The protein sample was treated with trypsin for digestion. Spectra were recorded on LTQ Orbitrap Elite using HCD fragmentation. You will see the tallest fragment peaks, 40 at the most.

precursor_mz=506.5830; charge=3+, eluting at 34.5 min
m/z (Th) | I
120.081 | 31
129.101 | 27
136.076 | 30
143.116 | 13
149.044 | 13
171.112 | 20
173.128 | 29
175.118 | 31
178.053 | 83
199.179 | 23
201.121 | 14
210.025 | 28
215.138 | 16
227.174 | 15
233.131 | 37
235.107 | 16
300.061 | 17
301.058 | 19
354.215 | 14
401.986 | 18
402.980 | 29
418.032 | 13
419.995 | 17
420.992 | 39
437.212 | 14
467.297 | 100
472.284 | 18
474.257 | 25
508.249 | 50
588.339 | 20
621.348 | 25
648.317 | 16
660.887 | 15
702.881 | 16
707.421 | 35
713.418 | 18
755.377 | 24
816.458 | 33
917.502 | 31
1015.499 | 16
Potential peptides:
- M[+15.9949]LELPYNSLHER [85%]
- none of these [15%]
Modified residues: oxidation on M1
Calculated mass: 1516.7344 Da
Mass error: -4.8 ppm
Backbone bonds with an ion: 3 of 11
Peak assignments:
ion	m/z
immonium Y	136.08
y1	175.12
a2	233.13
y8++	508.25
y6	755.38
y8	1015.50